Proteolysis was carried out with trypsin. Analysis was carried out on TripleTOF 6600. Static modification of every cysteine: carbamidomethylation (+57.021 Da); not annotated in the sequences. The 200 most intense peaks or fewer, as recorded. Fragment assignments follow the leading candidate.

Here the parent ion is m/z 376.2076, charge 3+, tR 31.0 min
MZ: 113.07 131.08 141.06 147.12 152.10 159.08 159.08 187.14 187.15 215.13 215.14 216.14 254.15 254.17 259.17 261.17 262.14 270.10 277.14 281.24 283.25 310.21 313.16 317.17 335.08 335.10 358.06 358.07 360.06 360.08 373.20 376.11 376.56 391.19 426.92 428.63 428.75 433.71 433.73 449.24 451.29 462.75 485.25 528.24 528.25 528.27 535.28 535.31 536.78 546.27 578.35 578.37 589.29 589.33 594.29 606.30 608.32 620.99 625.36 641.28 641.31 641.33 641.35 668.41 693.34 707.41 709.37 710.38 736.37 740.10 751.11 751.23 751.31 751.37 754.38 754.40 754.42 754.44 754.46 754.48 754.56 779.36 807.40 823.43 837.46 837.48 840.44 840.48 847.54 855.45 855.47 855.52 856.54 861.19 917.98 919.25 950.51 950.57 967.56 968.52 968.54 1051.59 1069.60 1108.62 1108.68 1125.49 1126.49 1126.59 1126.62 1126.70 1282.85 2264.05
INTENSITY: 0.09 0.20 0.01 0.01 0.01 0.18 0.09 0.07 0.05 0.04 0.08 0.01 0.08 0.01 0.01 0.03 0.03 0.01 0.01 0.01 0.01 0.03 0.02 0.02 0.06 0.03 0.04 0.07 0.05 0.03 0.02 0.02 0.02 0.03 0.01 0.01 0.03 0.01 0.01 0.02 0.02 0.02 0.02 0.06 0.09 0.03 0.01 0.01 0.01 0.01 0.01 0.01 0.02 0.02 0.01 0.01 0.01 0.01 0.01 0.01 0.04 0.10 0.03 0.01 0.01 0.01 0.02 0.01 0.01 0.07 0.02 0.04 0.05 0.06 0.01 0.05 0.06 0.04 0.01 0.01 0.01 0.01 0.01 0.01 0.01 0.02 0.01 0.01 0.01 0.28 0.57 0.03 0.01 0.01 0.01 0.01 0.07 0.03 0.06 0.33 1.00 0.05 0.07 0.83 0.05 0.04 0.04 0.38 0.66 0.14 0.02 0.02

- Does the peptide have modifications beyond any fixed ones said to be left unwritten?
  No.

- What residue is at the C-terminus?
  The residue is lysine (K).

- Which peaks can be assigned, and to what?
  968.54: y8
855.45: y7
131.08: a2
159.08: b2
641.33: y5
254.15: b3-H2O
1069.60: y9
950.51: y8-H2O
528.24: y4
1051.59: y9-H2O
754.40: y6
262.14: y2
373.20: b4
141.06: b2-H2O
837.46: y7-H2O
535.28: y9^2

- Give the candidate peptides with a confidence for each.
  GTLTLIHEDK
Probability: 99%

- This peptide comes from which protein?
  Vicilin Pis v 3.0101 (LOC107930549, A0A1U8LWA0), residues 214 to 223; the same sequence is also encoded elsewhere (other genes: 1).

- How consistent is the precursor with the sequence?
  The mass error is -1.8 ppm, as the calculated m/z is 376.2083.

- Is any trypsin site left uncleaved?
  None present.

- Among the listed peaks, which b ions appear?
  b2 and b4.